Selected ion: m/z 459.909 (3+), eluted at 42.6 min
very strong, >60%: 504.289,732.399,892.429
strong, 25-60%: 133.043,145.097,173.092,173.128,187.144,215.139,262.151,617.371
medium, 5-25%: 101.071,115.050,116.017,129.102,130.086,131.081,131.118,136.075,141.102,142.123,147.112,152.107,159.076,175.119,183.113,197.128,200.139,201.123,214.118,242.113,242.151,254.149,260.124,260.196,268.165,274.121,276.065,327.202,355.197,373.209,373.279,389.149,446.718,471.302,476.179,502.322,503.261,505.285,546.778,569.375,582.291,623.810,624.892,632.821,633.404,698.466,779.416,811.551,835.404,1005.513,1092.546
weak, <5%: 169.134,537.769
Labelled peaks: 175.119 [y1] | 262.151 [y2] | 504.289 [y3] | 617.371 [y4] | 732.399 [y5] | 892.429 [y6] | 446.718 [y6²⁺] | 1005.513 [y7] | 503.261 [y7²⁺] | 1092.546 [y8] | 546.778 [y8²⁺] | 582.291 [y9²⁺] | 632.821 [y10²⁺] | 215.139 [b2] | 373.209 [b4] | 537.769 [y8-H2O²⁺] | 623.810 [y10-H2O²⁺] | 197.128 [b2-H2O] | 268.165 [b3-H2O] | 355.197 [b4-H2O] | 187.144 [a2] | 131.081 [internal AS-CO] | 145.097 [internal TA-CO] | 159.076 [internal AS] | 173.092 [internal TA] | 173.128 [internal SL-CO] | 183.113 [internal SL-H2O] | 201.123 [internal SL] | 242.113 [internal TAS-H2O] | 260.124 [internal TAS] | 274.121 [internal LC[+57.0215]] | 276.065 [internal C[+57.0215]D] | 389.149 [internal LC[+57.0215]D] | 476.179 [internal SLC[+57.0215]D] | 133.043 [imm(C(cam))]
What it could be:
1. ITASLC[+57.0215]DLK[+114.0429]SR (99%)
Modifications: carbamidomethylation on C6 and a diglycine remnant of ubiquitin on K9
Formula: C56H100N18O20S
Share of listed intensity explained: 76%
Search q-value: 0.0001
Source protein: Hydroxymethylglutaryl-CoA synthase, cytoplasmic (Hmgcs1, Q8JZK9)
Neutral mass: 1376.705 Da
Order taken from the database: none

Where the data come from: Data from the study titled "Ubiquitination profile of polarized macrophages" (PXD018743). The sample under study is from Mus musculus. Sample details: material: macrophages; treatment: vehicle (PBS); extract: K-ε-GG ubiquitin remnant peptide enrichment. Peptides were produced with trypsin as the protease. Tandem mass spectra were obtained on Q Exactive by means of HCD fragmentation.